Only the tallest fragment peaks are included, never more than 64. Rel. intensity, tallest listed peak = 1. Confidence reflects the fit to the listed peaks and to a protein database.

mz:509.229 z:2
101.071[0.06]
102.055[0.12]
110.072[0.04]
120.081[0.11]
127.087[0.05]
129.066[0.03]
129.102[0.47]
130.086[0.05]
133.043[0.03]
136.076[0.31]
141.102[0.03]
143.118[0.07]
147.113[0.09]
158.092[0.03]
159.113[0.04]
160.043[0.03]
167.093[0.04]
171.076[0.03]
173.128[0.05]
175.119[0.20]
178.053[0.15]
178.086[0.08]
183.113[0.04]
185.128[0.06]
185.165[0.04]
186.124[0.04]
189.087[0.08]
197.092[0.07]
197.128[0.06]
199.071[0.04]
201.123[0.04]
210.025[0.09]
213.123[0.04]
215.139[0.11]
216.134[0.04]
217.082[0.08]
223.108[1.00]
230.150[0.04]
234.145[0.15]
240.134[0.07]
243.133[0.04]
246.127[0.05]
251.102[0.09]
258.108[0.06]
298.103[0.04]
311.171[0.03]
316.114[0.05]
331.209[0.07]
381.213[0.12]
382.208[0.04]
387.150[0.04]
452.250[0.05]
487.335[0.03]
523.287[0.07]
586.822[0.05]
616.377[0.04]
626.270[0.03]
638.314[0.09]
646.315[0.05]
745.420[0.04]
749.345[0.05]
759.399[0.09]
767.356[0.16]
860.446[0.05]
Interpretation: SYEDAAFSK - firm
PTMs: none; Theoretical neutral mass: 1016.4451 Da; Matched intensity: 56%; Bonds covered: 7 of 8; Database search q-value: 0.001; Measured neutral mass: 1016.443 Da; Order not shown by the fragments: S1-Y2
Fragment matches: 102.055 imm. E | 120.081 imm. F | 129.102 y1-H2O | 130.086 y1-NH3 | 136.076 imm. Y | 147.113 y1 | 216.134 y2-H2O | 223.108 a2 | 234.145 y2 | 251.102 b2 | 258.108 int DAA | 298.103 int EDA-H2O | 316.114 int EDA | 381.213 y3 | 387.150 int EDAA | 452.250 y4 | 523.287 y5 | 638.314 y6 | 749.345 y7-H2O | 767.356 y7

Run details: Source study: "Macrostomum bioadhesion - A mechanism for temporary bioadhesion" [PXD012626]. The sample comes from Macrostomum lignano. Sample conditions: strain: DV1; material: adhesive footprints. The protease used was trypsin. Fragmentation: HCD; instrument: Q Exactive.